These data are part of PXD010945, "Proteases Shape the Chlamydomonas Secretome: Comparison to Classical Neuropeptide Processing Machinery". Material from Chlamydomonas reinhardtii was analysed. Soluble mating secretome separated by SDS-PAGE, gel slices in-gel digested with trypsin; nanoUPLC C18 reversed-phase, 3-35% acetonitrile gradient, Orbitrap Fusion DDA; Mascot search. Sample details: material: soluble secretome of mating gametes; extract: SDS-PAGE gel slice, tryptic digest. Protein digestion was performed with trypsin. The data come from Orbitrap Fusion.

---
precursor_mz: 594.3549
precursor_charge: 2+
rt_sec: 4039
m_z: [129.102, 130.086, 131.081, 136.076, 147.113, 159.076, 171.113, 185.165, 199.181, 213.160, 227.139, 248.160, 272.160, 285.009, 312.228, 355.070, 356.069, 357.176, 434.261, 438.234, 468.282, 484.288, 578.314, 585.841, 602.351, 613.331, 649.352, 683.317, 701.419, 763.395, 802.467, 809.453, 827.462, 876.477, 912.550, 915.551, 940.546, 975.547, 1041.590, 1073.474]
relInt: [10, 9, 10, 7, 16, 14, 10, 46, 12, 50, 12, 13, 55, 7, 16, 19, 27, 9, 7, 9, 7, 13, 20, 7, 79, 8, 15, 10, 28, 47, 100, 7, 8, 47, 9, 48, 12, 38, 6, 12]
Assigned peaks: {"147.113": "y1 +K", "434.261": "y4 +SSL", "578.314": "y6 +GS", "649.352": "y7 +A", "763.395": "y8 +N", "876.477": "y9 +L", "975.547": "y10 +V", "213.160": "b2 +VL", "312.228": "b3 +V", "1041.590": "b11", "129.102": "y1-H2O", "130.086": "y1-NH3", "185.165": "a2", "585.841": "parent-NH3 2+"}
Interpretation: VLVLNAGSSSLK (confidence 0.99)
Formula: C52H94N14O17
Calculated monoisotopic mass: 1186.6921 Da
Mass error: +2.6 ppm
Matched intensity: 38%
Backbone bonds with an ion: 7 of 11
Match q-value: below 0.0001
Source protein: Probable acetate kinase (CHLRE_17g709850v5, A0A2K3CPG8)
Position in protein: 4-15
Protein's organism: Chlamydomonas reinhardtii
Neutral mass: 1186.695 Da
Order taken from the database: V1-L2, G7-S8, S9-L11